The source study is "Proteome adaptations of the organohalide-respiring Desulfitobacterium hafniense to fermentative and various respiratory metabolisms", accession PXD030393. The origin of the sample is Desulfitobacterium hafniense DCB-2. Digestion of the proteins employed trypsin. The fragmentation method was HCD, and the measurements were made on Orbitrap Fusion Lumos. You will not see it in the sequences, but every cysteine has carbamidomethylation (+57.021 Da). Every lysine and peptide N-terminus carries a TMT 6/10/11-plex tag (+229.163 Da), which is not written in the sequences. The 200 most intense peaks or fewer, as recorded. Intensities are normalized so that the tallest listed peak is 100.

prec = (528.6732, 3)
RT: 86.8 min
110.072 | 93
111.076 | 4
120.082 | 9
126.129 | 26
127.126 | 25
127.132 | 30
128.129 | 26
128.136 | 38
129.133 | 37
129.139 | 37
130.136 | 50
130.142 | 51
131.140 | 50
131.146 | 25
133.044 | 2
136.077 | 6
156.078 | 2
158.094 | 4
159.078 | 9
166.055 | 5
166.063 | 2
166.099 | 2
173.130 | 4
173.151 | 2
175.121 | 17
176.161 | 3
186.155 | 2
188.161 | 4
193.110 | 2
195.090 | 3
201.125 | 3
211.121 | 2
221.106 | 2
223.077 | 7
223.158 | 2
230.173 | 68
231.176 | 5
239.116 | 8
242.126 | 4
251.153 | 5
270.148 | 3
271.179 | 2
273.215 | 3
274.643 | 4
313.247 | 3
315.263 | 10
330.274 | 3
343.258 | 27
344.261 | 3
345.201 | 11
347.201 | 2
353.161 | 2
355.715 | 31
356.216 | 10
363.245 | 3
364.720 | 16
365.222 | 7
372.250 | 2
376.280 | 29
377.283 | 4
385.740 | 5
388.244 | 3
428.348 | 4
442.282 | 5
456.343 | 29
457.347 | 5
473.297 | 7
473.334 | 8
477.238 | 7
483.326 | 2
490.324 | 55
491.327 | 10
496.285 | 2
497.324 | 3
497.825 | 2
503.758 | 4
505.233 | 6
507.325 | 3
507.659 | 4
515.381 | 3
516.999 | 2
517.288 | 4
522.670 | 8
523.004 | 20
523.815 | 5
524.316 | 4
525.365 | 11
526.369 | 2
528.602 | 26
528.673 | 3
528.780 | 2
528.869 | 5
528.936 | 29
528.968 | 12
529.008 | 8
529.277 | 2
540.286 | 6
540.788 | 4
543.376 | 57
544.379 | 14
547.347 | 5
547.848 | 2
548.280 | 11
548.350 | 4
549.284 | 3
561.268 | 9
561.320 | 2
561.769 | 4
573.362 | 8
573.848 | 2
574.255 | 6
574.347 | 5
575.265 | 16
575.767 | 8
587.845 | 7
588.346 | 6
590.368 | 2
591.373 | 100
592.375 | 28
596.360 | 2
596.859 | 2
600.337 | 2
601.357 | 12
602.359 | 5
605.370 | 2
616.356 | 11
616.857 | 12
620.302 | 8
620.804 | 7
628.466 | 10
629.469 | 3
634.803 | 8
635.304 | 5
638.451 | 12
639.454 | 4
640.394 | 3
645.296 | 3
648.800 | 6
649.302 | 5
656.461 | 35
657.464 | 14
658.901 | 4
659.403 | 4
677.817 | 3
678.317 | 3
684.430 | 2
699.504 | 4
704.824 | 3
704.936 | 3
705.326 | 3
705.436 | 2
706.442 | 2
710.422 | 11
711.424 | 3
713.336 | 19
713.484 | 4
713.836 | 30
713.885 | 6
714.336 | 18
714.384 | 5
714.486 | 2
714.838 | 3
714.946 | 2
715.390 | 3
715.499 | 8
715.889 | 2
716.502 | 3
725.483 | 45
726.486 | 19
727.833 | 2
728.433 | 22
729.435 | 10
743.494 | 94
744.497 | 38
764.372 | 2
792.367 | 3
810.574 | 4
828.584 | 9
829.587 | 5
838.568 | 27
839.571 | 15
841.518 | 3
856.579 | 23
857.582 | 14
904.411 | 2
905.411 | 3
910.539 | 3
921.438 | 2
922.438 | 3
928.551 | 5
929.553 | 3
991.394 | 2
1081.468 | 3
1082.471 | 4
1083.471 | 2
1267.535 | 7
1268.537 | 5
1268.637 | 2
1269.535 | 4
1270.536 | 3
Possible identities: {"LISISLHTNK": 0.99}
Formula: C66[13C]8H128N16[15N]2O19 | Calculated mass: 1582.9812 Da | Precursor mass error: +10.4 ppm | Intensity explained: 70% | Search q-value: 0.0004 | From protein: Uncharacterized protein (Dhaf_0460, B8G204) | Measured neutral mass: 1582.998 Da | Order not fixed by the main ion series: none
Annotation:
  110.072 Imm-H
  111.076 Imm-H M+1
  126.129 tag reporter
  127.126 tag reporter
  127.132 tag reporter
  128.129 tag reporter
  128.136 tag reporter
  129.133 tag reporter
  129.139 tag reporter
  130.136 tag reporter
  130.142 tag reporter
  131.140 tag reporter
  131.146 tag reporter
  173.130 internal-IS-CO
  201.125 internal-IS
  211.121 internal-HT-CO
  221.106 internal-HT-H2O
  223.158 internal-LH-CO
  230.173 whole tag
  231.176 whole tag M+1
  239.116 internal-HT
  251.153 internal-LH
  315.263 a1
  343.258 b1
  344.261 b1 M+1
  353.161 internal-HTN
  355.715 y4-H2O++
  356.216 y4-H2O++ M+1
  364.720 y4++
  365.222 y4++ M+1
  376.280 y1
  377.283 y1 M+1
  428.348 a2
  456.343 b2
  457.347 b2 M+1
  473.297 y2-NH3
  490.324 y2
  491.327 y2 M+1
  497.324 b7++
  497.825 b7++ M+1
  515.381 a3
  522.670 p-H2O+++
  525.365 b3-H2O
  526.369 b3-H2O M+1
  528.673 p+++
  543.376 b3
  544.379 b3 M+1
  573.362 y3-H2O
  574.347 y3-NH3
  591.373 y3
  592.375 y3 M+1
  596.360 b9-NH3++
  596.859 b9-NH3++ M+1
  628.466 a4
  629.469 a4 M+1
  638.451 b4-H2O
  639.454 b4-H2O M+1
  656.461 b4
  657.464 b4 M+1
  710.422 y4-H2O
  711.424 y4-H2O M+1
  715.499 a5
  716.502 a5 M+1
  725.483 b5-H2O
  726.486 b5-H2O M+1
  728.433 y4
  729.435 y4 M+1
  743.494 b5
  744.497 b5 M+1
  828.584 a6
  829.587 a6 M+1
  838.568 b6-H2O
  839.571 b6-H2O M+1
  841.518 y5
  856.579 b6
  857.582 b6 M+1
  910.539 y6-H2O
  928.551 y6
  929.553 y6 M+1